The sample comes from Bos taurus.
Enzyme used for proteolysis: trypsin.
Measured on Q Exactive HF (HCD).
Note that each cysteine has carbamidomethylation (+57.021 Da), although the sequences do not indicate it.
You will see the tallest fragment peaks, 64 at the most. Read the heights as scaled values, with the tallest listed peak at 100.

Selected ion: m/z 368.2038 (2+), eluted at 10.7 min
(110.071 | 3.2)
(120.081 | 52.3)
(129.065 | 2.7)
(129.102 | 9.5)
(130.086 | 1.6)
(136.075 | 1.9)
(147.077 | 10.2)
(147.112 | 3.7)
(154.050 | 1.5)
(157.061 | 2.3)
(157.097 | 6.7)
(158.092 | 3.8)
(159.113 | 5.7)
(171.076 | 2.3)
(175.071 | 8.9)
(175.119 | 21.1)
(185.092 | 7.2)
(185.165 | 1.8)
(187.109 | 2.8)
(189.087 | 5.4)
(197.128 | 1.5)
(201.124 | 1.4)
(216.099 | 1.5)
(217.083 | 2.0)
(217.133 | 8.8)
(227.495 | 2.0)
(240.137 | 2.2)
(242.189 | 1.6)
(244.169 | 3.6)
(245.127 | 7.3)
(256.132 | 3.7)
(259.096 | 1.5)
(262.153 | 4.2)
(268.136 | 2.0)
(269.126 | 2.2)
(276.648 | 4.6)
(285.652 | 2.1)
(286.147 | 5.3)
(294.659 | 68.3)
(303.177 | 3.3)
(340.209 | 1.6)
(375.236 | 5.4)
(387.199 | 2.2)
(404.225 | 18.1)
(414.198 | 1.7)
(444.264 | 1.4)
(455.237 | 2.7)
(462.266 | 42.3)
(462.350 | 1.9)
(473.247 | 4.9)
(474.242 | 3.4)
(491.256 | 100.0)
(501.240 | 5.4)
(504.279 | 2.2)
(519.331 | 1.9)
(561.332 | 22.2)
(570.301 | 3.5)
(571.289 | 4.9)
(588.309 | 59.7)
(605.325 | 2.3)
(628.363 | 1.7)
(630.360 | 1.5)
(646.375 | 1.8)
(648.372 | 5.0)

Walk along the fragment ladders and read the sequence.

The precursor has m/z 368.2038 and charge 2+, which gives a neutral mass of 734.393 Da.

The y ions, taken from the C-terminus, build up from water plus a proton (19.018):
y1 175.119: +156.101 = R
y3 375.236: +200.117 = possibly L/I + S, or T + V
y4 462.266: +87.030 = S
y5 561.332: +99.066 = V
y6 648.372: +87.040 = S
From the final y ion to the full peptide (MH+): 87.03 = S

Partial sequence: SSVS(200.117 Da)R.

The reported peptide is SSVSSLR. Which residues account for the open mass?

The gap of 200.117 is SL, calculated 200.116.
Calculated mass 734.392 Da; observed 734.393 Da.

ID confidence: 98%
Assigned peaks:
a2	147.08
b2-H2O	157.06
y1-NH3	158.09
b2	175.07
y1	175.12
b3-H2O	256.13
y3	375.24
y4	462.27
y5	561.33
y6-H2O	630.36
y6	648.37